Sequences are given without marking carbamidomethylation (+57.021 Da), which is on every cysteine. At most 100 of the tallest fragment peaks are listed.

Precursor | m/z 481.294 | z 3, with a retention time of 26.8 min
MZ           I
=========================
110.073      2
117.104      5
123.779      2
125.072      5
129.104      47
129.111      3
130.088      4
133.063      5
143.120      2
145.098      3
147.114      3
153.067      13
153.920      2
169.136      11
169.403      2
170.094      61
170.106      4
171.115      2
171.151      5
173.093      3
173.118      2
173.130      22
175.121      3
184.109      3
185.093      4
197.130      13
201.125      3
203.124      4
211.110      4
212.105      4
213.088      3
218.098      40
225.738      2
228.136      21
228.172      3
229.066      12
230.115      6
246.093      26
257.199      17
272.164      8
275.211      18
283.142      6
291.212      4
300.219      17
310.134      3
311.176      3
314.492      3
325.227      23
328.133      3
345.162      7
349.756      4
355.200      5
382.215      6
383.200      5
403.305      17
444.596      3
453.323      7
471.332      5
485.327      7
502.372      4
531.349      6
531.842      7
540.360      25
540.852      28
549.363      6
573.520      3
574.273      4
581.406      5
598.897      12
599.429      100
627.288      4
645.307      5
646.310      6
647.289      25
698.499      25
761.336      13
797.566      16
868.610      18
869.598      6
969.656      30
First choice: NMVQTAVVPVKKK (confidence 0.99)
Intensity explained: 69%
Bond coverage: 11 of 12
From protein: Nuclear inhibitor of protein phosphatase 1 (PPP1R8, Q12972)
Protein's organism: Homo sapiens
Residues the ladder does not order: N1-M2
Peak labels: 599.429: y5; 129.104: y1-H2O; 218.098: a2; 969.656: y9; 540.852: y10-NH3^2; 246.093: b2; 540.360: y10-H2O^2; 698.499: y6; 325.227: internal PVK; 228.136: internal VQ; 275.211: y2; 868.610: y8; 403.305: y3; 300.219: y5^2; 257.199: y2-H2O; 797.566: y7; 197.130: internal VP; 598.897: y11^2; 229.066: b2-NH3; 169.136: internal VP-CO; 272.164: internal TAV; 453.323: internal PVKK; 345.162: b3; 485.327: y9^2; 230.115: internal QT; 549.363: y10^2; 645.307: b6; 574.273: b5; 130.088: y1-NH3; 349.756: y6^2; 502.372: y4; 212.105: internal QT-H2O; 627.288: b6-H2O; 147.114: y1; 145.098: internal TA-CO; 328.133: b3-NH3; 173.093: internal TA; 228.172: internal VK; 171.115: internal AV; 143.120: internal AV-CO

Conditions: The sample was prepared from Homo sapiens. The protease here was trypsin. How were the ions fragmented? By HCD.